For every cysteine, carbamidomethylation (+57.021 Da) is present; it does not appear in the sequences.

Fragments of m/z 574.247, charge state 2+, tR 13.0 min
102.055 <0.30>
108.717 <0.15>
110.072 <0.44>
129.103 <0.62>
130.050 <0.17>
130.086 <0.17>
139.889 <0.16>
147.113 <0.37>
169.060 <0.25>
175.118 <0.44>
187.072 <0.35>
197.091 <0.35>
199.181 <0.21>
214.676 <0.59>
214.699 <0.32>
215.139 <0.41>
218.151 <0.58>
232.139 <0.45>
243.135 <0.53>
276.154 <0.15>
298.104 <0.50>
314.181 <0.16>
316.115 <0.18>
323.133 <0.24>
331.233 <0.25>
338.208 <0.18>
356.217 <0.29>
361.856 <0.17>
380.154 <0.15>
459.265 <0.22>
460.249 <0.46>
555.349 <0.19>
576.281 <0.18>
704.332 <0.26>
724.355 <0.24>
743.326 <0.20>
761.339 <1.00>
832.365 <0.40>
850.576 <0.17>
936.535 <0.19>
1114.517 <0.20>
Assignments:
y1	175.118
y2	232.139
y4	460.249
y6	704.332
y7	761.339
y8	832.365
b2	187.072
b3	316.115
y3-NH3	314.181
y7-H2O	743.326
b2-H2O	169.060
b3-H2O	298.104
a1	102.055
Suggested sequence: EGEAGEDEVGR
Conf.: 0.99
Also possible: none
Mods: none | Calculated monoisotopic mass: 1146.4789 Da | Taxon: Mycobacterium tuberculosis | Stretches of unproven order: E1-G2, E6-D7, E8-V9

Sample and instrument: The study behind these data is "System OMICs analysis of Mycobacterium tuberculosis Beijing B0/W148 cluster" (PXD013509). The sample analysed here came from Mycobacterium tuberculosis. Recorded for this sample: material: cells; medium: Middlebrook 7H9 with OADC; extract: whole-cell lysate, in-gel trypsin digest. Proteolytic enzyme: trypsin. Data were collected on Q Exactive.